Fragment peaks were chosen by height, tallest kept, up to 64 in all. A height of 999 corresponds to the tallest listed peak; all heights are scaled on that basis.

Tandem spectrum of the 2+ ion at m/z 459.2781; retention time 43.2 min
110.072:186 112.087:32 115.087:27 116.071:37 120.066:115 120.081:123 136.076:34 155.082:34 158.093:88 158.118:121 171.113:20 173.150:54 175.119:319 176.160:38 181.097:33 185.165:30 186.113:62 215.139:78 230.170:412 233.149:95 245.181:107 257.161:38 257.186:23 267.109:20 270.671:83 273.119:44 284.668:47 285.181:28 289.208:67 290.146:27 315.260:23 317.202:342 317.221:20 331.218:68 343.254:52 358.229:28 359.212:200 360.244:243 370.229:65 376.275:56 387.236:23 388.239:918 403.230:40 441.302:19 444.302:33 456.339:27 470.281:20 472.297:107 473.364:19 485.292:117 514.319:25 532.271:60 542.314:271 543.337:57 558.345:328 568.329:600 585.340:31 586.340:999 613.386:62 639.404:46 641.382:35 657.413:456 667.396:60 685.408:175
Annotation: y1 120.07, y2 233.15, b1 317.20, b2 388.24, b3 485.29, b4 586.34, b5 685.41, y2-18 215.14, b2-18 370.23, b4-18 568.33, b5-18 667.40, a1 289.21, a2 360.24, a4 558.35, a5 657.41, whole tag 230.17
Proposed peptide: (+229.16)-SAPTVIT - probable
Mods: a TMT 6/10/11-plex tag on the N-terminus
Elemental formula: C38[13C]4H73N8[15N]O13
Error: -1.7 ppm
Bonds covered: 6 of 6
Precursor neutral mass: 916.542 Da
Stretches of unproven order: none

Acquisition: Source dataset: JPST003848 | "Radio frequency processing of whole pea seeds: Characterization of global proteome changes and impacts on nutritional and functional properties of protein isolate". The origin of the sample is Lathyrus oleraceus subsp. oleraceus. Recorded for this sample: material: seed protein isolate. Enzymatic digestion was performed using trypsin. Fragment spectra were generated by HCD and measured on Q Exactive.